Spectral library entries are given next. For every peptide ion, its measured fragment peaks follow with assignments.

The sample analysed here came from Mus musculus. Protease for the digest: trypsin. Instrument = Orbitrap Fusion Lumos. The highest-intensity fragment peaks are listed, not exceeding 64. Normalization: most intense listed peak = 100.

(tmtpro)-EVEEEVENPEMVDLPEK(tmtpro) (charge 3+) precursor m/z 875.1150
110.071;100
120.080;36
136.075;33
146.743;11
155.081;21
158.318;11
160.200;12
169.097;19
169.133;18
169.152;11
174.067;11
175.118;34
181.588;28
197.128;14
199.107;43
212.102;14
215.138;13
227.102;83
230.170;69
232.177;12
236.122;12
259.092;14
295.139;13
305.214;59 [whole tag]
314.094;11
323.224;47
348.257;15
362.235;33
368.156;14
378.825;15
388.287;21
404.283;16
416.927;15
418.298;16
434.256;22 [b1]
451.319;97 [y1]
489.233;13
514.254;61
533.325;18 [b2]
548.372;45
561.623;16
572.236;16
612.316;22
662.367;21 [b3]
677.414;63 [y3]
720.456;30
737.919;15
791.411;29 [b4]
794.398;15 [y11-NH3^2+]
841.435;19
890.446;36
920.452;66 [b5]
1019.524;23 [b6]
1027.498;19
1232.660;66
1262.603;27 [b8]
1278.674;67
1593.796;25
1594.747;23
1651.717;60
1779.762;16
1779.776;53
1830.086;17
2005.867;38
Match confidence: 98%

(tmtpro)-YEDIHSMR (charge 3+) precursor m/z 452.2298
110.071;100 [H immonium]
112.087;4 [R-NH3 immonium]
115.086;4
116.070;4
120.069;4
120.081;13
136.076;27 [Y immonium]
143.081;7
150.099;3
156.077;3
158.092;10 [y1-NH3]
159.091;4
166.061;6
173.149;3
175.119;41 [y1]
191.085;8 [internal-SM-CO]
211.120;4
219.080;4 [internal-SM]
225.098;12 [internal-HS]
230.170;26
234.123;4
248.194;3
251.150;7 [internal-IH]
289.116;3
289.132;5 [y2-NH3]
304.211;3
305.214;44 [whole tag]
306.159;12 [y2]
308.117;3
321.209;6
323.225;17
356.138;3 [internal-HSM]
358.154;3
373.165;3
376.164;5 [y3-NH3]
388.290;18
393.191;71 [y3]
407.302;4
418.297;7
424.287;7
433.273;7
435.296;6
440.282;11 [a1]
449.304;4
468.277;29 [b1]
489.333;4
495.213;4
512.239;22 [y4-H2O]
513.223;7 [y4-NH3]
516.346;4
530.250;89 [y4]
569.325;3 [a2]
597.320;16 [b2]
640.362;4
643.334;16 [y5]
711.345;3
712.347;56 [b3]
714.433;3
748.466;4
758.361;10 [y6]
825.429;5 [b4]
869.394;4 [y7-H2O]
887.402;9 [y7]
1050.465;6
Match confidence: 99%

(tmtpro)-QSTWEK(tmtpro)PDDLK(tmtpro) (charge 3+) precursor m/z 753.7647
110.071;11
136.075;7
158.092;7
159.091;11 [W immonium]
173.149;7
175.119;18
175.156;6
181.579;7
230.170;100
232.177;14
305.214;78 [whole tag]
318.078;12
323.225;20
328.114;10 [internal-PDD]
376.251;6
388.288;37
390.303;7
405.278;20 [a1]
418.298;12
433.273;55 [b1]
451.320;62 [y1]
520.305;26 [b2]
562.353;10
564.404;63 [y2]
572.352;15
590.346;18
593.357;8 [a3]
603.341;13 [b3-H2O]
621.353;26 [b3]
670.895;11
679.431;31 [y3]
684.892;20 [b6^2+]
735.389;22
748.429;7 [internal-WEK(tmtpro)]
760.414;6 [internal-K(tmtpro)PDD]
779.437;14 [a4]
789.414;15 [b4-H2O]
790.930;7 [b8^2+]
794.458;6 [y4]
804.442;7
807.432;19 [b4]
848.445;26 [b9^2+]
891.511;91 [y5]
908.478;9 [a5]
934.480;12
936.475;39 [b5]
953.501;21
1120.679;7
1166.688;27
1209.638;8
1211.652;62
1323.811;6 [y6]
1332.672;8
1346.682;6
1349.698;88
1423.726;15
1505.819;40
1538.759;19
1945.024;12
1947.035;14
1949.050;17
1951.046;9
2085.140;12
2103.158;61
Match confidence: 99%